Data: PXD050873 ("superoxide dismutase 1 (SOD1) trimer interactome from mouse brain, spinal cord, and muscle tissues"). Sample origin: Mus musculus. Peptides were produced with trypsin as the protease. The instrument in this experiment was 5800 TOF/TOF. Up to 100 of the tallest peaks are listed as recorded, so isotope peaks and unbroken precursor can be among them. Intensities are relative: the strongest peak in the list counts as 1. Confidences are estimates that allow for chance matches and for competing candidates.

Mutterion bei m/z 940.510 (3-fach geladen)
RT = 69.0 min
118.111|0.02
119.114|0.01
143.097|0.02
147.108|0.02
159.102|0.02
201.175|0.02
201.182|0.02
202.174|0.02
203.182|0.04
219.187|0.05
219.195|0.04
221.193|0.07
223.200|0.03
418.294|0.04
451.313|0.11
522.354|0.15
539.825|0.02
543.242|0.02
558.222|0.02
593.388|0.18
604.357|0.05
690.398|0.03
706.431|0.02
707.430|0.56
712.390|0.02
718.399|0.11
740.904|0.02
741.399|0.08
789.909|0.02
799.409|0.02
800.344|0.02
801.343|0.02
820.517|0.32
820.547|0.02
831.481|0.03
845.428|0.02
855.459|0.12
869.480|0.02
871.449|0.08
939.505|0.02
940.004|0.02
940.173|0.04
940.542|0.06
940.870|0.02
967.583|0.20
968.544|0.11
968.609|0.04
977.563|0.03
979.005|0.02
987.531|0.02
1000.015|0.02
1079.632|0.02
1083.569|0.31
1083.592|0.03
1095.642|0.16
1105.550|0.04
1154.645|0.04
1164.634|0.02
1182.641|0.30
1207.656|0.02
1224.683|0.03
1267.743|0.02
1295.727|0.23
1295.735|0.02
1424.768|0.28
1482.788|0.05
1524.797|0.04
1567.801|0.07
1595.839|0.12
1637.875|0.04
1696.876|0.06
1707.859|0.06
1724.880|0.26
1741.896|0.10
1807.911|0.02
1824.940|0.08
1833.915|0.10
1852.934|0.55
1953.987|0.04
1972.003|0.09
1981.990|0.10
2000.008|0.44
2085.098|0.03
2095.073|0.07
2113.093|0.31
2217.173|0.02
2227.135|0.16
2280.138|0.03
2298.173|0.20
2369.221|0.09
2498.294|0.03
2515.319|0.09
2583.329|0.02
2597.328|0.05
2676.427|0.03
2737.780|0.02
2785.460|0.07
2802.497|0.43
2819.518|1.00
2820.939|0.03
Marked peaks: 451.313 y1+, 522.354 y2+, 593.388 y3+, 707.430 y4+, 820.517 y5+, 967.583 y6+, 1095.642 y7+, 1224.683 y8+, 1524.797 y11+, 1637.875 y12+, 418.294 b1+, 604.357 b3+, 855.459 b5+, 968.544 b6+, 1083.569 b7+, 1182.641 b8+, 1295.727 b9+, 1424.768 b10+, 741.399 b11++, 1595.839 b12+, 1724.880 b13+, 1852.934 b14+, 2000.008 b15+, 2113.093 b16+, 2227.135 b17+, 2298.173 b18+, 2369.221 b19+, 690.398 y4-NH3+, 1207.656 y8-NH3+, 1164.634 b8-H2O+, 789.909 b12-NH3++, 1707.859 b13-NH3+, 1981.990 b15-H2O+, 2095.073 b16-H2O+, 1105.550 b17-NH3++, 2280.138 b18-H2O+, 1154.645 a8+, 1696.876 a13+, 1824.940 a14+, 1972.003 a15+, 2085.098 a16+, 2819.518 prec+, 118.111 tag reporter, 119.114 tag reporter
Proposed sequence: [iTRAQ8plex]-LGEHNIDVLEGNEQFINAAK[iTRAQ8plex]
Posterior probability: 0.98
Modified residues: an iTRAQ 8-plex tag on the N-terminus and an iTRAQ 8-plex tag on K20 | Molecular formula: C110[13C]14H199N33[15N]2O39 | Matched intensity: 76% | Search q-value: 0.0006 | From protein: Trypsin (P00761) | Protein positions: 58-77 | Neutral mass: 2818.508 Da | Residues whose order the peaks leave open: G2-E3, H4-N5